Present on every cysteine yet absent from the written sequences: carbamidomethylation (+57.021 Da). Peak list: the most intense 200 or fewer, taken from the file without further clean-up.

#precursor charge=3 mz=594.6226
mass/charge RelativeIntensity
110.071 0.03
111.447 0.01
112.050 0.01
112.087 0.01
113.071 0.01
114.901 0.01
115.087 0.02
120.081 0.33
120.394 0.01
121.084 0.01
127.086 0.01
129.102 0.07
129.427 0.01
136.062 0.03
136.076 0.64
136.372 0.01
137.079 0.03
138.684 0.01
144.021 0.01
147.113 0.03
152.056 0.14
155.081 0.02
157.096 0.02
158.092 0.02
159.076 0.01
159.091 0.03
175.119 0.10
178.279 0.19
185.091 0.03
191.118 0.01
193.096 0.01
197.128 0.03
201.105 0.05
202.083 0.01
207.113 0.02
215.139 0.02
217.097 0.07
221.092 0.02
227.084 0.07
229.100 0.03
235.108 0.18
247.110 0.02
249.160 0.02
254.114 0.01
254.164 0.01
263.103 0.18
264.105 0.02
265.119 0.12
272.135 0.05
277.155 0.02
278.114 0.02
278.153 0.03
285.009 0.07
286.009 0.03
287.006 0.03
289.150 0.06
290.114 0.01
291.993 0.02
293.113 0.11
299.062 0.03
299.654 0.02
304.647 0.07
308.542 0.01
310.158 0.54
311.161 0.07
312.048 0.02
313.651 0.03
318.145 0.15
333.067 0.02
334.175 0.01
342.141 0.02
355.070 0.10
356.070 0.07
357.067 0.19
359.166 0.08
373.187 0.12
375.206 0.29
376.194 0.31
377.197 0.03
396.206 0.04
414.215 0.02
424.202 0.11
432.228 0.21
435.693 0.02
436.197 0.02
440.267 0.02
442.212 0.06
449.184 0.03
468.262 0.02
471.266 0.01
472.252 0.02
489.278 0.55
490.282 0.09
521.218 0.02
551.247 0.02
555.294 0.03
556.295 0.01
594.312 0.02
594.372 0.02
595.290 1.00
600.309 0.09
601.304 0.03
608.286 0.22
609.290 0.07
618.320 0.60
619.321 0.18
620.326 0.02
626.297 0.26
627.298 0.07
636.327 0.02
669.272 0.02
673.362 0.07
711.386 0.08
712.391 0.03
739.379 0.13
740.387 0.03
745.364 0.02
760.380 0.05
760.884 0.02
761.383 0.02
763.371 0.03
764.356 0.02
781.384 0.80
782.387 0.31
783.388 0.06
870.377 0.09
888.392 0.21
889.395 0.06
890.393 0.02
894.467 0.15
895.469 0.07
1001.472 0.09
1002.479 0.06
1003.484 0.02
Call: FDPSSK(+226.08)IYEISNR
Confidence: 90%
Modified residues: biotinylation on K6; Molecular formula: C79H120N20O25S; Calculated mass: 1780.8454 Da; Precursor mass error: +0.3 ppm; Explained intensity: 58%; Cleavages seen: 7 of 12; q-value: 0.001; Protein match: Exosome complex component 10 (Exosc10, P56960); Protein positions: 711-723
Peak annotations:
| m/z | ion |
|---|---|
| 781.38 | y6 |
| 136.08 | Imm-Y |
| 618.32 | y5 |
| 489.28 | y4 |
| 120.08 | Imm-F |
| 782.39 | y6 M+1 |
| 376.19 | y3 |
| 626.30 | int. PSSK(+226.08) |
| 888.39 | b6 |
| 263.10 | b2 |
| 235.11 | a2 |
| 619.32 | y5 M+1 |
| 894.47 | y7 |
| 739.38 | int. PSSK(+226.08)I |
| 265.12 | int. YE-CO |
| 293.11 | int. YE |
| 424.20 | int. SK(+226.08)-H2O |
| 175.12 | y1 |
| 1001.47 | b7 |
| 490.28 | y4 M+1 |
| 870.38 | b6-H2O |
| 600.31 | y5-H2O |
| 359.17 | y3-NH3 |
| 895.47 | y7 M+1 |
| 627.30 | int. PSSK(+226.08) M+1 |
| 1002.48 | b7 M+1 |
| 783.39 | y6 M+2 |
| 889.40 | b6 M+1 |
| 442.21 | int. SK(+226.08) |
| 760.38 | y11 2+ |
| 272.14 | y2-NH3 |
| 137.08 | Imm-Y M+1 |
| 377.20 | y3 M+1 |
| 763.37 | y6-H2O |
| 555.29 | int. SK(+226.08)I |
| 185.09 | int. PS |
| 740.39 | int. PSSK(+226.08)I M+1 |
| 472.25 | y4-NH3 |
| 760.88 | y11 2+ M+1 |
| 249.16 | int. IY-CO |
| 1003.48 | b7 M+2 |
| 435.69 | b6-H2O 2+ |
| 890.39 | b6 M+2 |
| 764.36 | y6-NH3 |
| 468.26 | int. K(+226.08)I |
| 440.27 | int. K(+226.08)I-CO |
| 414.22 | int. SK(+226.08)-CO |
| 761.38 | y11 2+ M+2 |
| 436.20 | b6-H2O 2+ M+1 |
| 620.33 | y5 M+2 |
| 342.14 | b3-H2O |
| 264.11 | b2 M+1 |
| 277.16 | int. IY |
| 158.09 | y1-NH3 |
| 157.10 | int. PS-CO |
| 556.30 | int. SK(+226.08)I M+1 |
| 112.09 | Imm-R-NH3 |
| 202.08 | int. SN |
| 121.08 | Imm-F M+1 |
| 471.27 | y4-H2O |

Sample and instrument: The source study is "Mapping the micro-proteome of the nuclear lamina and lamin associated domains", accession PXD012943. The sample was prepared from Mus musculus. Enzymatic digestion was performed using trypsin. Instrument: LTQ Orbitrap (fragmentation by HCD).